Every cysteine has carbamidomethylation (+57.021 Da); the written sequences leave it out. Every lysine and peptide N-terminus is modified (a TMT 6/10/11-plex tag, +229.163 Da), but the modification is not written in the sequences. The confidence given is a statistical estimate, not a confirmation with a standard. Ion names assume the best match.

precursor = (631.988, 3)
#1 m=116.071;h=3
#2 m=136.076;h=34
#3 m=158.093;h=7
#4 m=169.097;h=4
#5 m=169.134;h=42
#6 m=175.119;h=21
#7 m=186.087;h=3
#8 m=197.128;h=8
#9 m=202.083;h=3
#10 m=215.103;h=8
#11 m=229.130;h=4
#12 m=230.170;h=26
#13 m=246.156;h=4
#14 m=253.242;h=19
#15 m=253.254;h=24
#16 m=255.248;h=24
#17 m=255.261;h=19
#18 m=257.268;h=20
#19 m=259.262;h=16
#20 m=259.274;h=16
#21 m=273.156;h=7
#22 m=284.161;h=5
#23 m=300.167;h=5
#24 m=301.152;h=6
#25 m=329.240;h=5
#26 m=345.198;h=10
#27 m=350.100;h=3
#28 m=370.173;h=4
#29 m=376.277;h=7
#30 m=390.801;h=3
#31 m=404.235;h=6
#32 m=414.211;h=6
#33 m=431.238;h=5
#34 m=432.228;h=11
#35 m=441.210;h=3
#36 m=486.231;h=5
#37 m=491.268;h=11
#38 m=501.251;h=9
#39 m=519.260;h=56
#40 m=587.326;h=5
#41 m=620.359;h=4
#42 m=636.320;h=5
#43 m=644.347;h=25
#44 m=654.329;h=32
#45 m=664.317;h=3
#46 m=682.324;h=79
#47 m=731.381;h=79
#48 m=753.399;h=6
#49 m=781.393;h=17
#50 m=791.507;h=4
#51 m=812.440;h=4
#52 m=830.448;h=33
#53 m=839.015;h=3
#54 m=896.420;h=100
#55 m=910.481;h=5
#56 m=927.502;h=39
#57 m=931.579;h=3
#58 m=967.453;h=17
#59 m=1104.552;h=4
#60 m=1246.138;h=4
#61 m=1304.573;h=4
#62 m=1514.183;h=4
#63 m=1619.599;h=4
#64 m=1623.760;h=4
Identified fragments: 136.08 -> immonium Y, 158.09 -> y1-NH3, 169.10 -> internal-AP, 169.13 -> internal-PV-CO, 175.12 -> y1, 186.09 -> internal-NA, 197.13 -> internal-PV, 202.08 -> internal-SGG, 215.10 -> internal-VD, 229.13 -> y2-NH3, 230.17 -> cleaved tag, 246.16 -> y2, 284.16 -> internal-PVS, 300.17 -> y3-NH3, 301.15 -> internal-VSGG, 345.20 -> b1, 404.24 -> a2, 431.24 -> y4, 432.23 -> b2, 491.27 -> a3, 501.25 -> b3-H2O, 519.26 -> b3, 587.33 -> y6, 644.35 -> y7, 654.33 -> a4, 664.32 -> b4-H2O, 682.32 -> b4, 731.38 -> y8, 753.40 -> a5, 781.39 -> b5, 812.44 -> y9-H2O, 830.45 -> y9, 896.42 -> b6, 910.48 -> y10-NH3, 927.50 -> y10, 967.45 -> b7
Peptide call: DSSYVDAPVSGGVNAAR (confidence 99%)
Theoretical neutral mass: 1892.9431 Da
Share of listed intensity explained: 76%
Backbone bonds with an ion: 14 of 16
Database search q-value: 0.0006
Source protein: 3-hydroxyisobutyrate dehydrogenase (MGAL_10B085375, A0A8B6EHW7)
Position in protein: 155-171
Order not fixed by the main ion series: G12-V13, N14-A15

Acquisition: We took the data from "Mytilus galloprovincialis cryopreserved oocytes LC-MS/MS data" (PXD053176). Species sampled: Mytilus galloprovincialis. Sample details: material: oocytes; multiplexed conditions: seawater control, DMSO 1.5 M, ethylene glycol 1.5 M, each cryoprotectant with flash freezing or monitored slow freezing; fraction: 2. Digestion: trypsin. The mass spectrometer used for acquisition was LTQ Orbitrap Elite.